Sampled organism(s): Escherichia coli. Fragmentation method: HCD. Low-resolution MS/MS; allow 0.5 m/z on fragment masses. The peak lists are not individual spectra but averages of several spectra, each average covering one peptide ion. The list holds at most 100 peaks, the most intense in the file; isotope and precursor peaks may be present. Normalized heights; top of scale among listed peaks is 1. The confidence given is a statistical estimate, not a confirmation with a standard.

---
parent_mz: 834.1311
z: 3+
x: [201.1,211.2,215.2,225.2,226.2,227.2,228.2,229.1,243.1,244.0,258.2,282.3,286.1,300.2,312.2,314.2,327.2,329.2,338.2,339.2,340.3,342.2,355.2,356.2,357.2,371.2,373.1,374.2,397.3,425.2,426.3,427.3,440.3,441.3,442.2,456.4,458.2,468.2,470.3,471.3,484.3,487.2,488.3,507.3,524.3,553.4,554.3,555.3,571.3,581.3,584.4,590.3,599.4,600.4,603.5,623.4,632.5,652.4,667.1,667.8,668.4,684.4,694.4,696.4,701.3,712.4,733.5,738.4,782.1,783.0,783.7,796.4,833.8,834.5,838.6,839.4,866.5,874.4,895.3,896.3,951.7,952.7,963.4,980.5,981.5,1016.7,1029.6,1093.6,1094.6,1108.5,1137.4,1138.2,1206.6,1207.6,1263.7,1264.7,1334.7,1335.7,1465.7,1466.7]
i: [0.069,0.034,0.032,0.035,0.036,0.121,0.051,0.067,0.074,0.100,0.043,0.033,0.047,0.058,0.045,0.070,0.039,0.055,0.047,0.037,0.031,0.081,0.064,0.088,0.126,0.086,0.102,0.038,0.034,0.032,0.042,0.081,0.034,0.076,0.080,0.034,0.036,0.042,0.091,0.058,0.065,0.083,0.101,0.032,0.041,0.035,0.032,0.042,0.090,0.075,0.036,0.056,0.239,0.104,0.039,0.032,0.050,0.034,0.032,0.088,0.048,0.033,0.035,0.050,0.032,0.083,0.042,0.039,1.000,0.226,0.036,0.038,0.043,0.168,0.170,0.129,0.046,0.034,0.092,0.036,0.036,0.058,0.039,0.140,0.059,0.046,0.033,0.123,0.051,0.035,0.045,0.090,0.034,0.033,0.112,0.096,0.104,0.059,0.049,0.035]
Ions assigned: 227.2 b2, 229.1 y2-NH3, 314.2 a3, 342.2 b3, 371.2 a4, 470.3 b5, 571.3 a6, 599.4 b6, 600.4 b6 M+1, 632.5 y11++, 667.8 y12++, 694.4 b7-H2O, 712.4 b7, 733.5 y13++, 738.4 y6, 782.1 y14++, 838.6 y15++, 866.5 y7, 895.3 y16++, 951.7 y17++, 980.5 y8, 981.5 y8 M+1, 1093.6 y9, 1094.6 y9 M+1, 1206.6 y10, 1263.7 y11, 1264.7 y11 M+1, 1334.7 y12, 1335.7 y12 M+1, 1465.7 y13, 1466.7 y13 M+1
Sequence: IIDGAELLIPMAGLINKEDEL[Label:13C(6)]AR
Assignment confidence: near certain
Share of listed intensity explained: 48%; Bonds covered: 15 of 22; From protein: Valine--tRNA ligase (valS, P07118); Position in protein: 869-891; Species: Escherichia coli; Residues the ladder does not order: G4-A5, E18-R23